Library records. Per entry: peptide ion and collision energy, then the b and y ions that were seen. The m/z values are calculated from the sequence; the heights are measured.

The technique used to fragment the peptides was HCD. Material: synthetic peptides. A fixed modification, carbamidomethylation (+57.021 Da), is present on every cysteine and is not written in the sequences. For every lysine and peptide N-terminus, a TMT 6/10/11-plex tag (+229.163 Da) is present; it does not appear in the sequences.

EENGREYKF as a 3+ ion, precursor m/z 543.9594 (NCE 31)
166.086	19	y1
359.213	27	b1
408.214	62	b5 2+
472.735	19	b6 2+
486.279	8	y5 2+
488.255	77	b2
514.790	15	y6 2+
523.344	77	y2
571.811	100	y7 2+
602.298	38	b3
636.333	46	y8 2+
659.320	27	b4
686.407	73	y3
815.450	92	y4

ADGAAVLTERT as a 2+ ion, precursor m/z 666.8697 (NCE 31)
276.167	34	y2
301.207	22	b1
416.234	100	b2
473.256	9	b3
506.257	9	y4
544.293	16	b4
607.341	81	b10 2+
615.330	44	b5
619.341	12	y5
714.398	69	b6
718.409	6	y6
789.446	6	y7
827.482	47	b7
860.484	6	y8
917.505	78	y9
928.530	12	b8
1032.532	22	y10
1057.573	16	b9

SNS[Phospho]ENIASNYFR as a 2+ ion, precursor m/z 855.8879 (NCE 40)
175.119	99	y1
317.202	100	b1
322.187	26	y2
431.245	40	b2
485.251	17	y3
599.294	14	y4
686.326	17	y5
757.363	27	y6
841.329	15	b5
870.447	13	y7
954.413	4	b6
984.490	27	y8
1113.532	14	y9
1280.531	4	y10

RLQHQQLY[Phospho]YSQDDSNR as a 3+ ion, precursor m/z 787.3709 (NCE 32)
175.119	34	y1
289.162	7	y2
314.211	12	b3 2+
376.194	99	y3
382.740	33	b4 2+
386.271	17	b1
446.769	75	b5 2+
491.221	58	y4
510.799	100	b6 2+
567.341	73	b7 2+
606.248	17	y5
627.414	14	b3
688.856	62	b8 2+
734.306	14	y6
764.473	20	b4
770.387	41	b9 2+
821.338	44	y7
867.349	14	y13 2+
877.932	14	b11 2+
892.531	10	b5
935.446	45	b12 2+
984.402	44	y8
992.959	47	b13 2+
1093.497	15	b15 2+
1227.431	28	y9
1340.516	17	y10

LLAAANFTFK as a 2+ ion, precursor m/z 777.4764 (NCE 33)
343.254	100	b1
376.276	53	y1
456.338	87	b2
523.344	38	y2
527.375	74	b3
598.413	60	b4
606.353	2	y9 2+
624.392	37	y3
669.450	37	b5
771.460	30	y4
783.493	34	b6
885.503	38	y5
930.561	20	b7
956.540	44	y6
1027.577	42	y7
1031.609	16	b8
1098.615	49	y8
1178.677	7	b9
1211.699	48	y9

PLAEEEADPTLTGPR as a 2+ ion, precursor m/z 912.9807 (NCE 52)
175.119	66	y1
272.172	34	y2
327.223	25	b1
329.193	38	y3
430.241	16	y4
440.307	100	b2
511.344	55	b3
543.325	7	y5
640.387	48	b4
644.373	4	y6
741.425	46	y7
769.429	25	b5
898.472	9	b6
969.509	2	b7
1084.536	5	b8

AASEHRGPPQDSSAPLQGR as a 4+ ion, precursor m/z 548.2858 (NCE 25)
175.119	7	y1
232.140	5	y2
285.672	55	y5 2+
321.190	15	y6 2+
360.199	7	y3
420.893	11	b10 3+
459.235	38	b11 3+
473.283	9	y4
488.246	22	b12 3+
517.257	22	b13 3+
534.941	45	y15 3+
540.936	16	b14 3+
570.336	100	y5
630.836	9	b10 2+
641.373	9	y6
688.349	13	b11 2+
728.405	20	y7
731.865	9	b12 2+
775.381	16	b13 2+
810.900	36	b14 2+
930.464	9	y9

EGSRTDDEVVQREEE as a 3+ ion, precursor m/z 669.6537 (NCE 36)
148.060	12	y1
330.187	12	b4 2+
438.225	82	b6 2+
495.738	100	b7 2+
560.259	29	b8 2+
562.247	6	y4
609.794	24	b9 2+
659.328	24	b10 2+
690.305	12	y5
723.357	12	b11 2+
789.374	24	y6
888.442	12	y7
1017.485	24	y8
1132.512	18	y9

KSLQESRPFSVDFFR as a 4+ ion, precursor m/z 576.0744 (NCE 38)
175.119	42	y1
294.218	9	b1 2+
322.187	4	y2
337.734	10	b2 2+
394.276	15	b3 2+
429.931	20	b7 3+
458.305	25	b4 2+
462.282	1	b8 3+
469.256	66	y3
507.756	4	y8 2+
511.305	2	b9 3+
522.826	40	b5 2+
540.315	6	b10 3+
566.342	14	b6 2+
573.338	6	b11 3+
584.283	14	y4
587.428	1	b1
611.681	100	b12 3+
629.322	36	y10 2+
644.393	2	b7 2+
660.703	9	b13 3+
683.351	8	y5
693.844	3	y11 2+
709.726	9	b14 3+
757.873	5	y12 2+
770.383	18	y6
814.415	3	y13 2+
857.931	6	y14 2+
917.017	11	b12 2+
990.551	3	b13 2+
1014.504	24	y8

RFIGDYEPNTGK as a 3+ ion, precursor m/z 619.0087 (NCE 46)
193.639	9	b1 2+
267.173	4	b2 2+
323.716	2	b3 2+
352.226	3	b4 2+
376.276	15	y1
386.271	10	b1
409.740	100	b5 2+
433.297	33	y2
491.271	4	b6 2+
533.340	4	b2
534.345	28	y3
555.793	3	b7 2+
604.319	2	b8 2+
646.424	2	b3
648.388	21	y4
661.341	5	b9 2+
703.445	5	b4
745.441	16	y5
818.472	43	b5
981.536	4	b6
1110.578	3	b7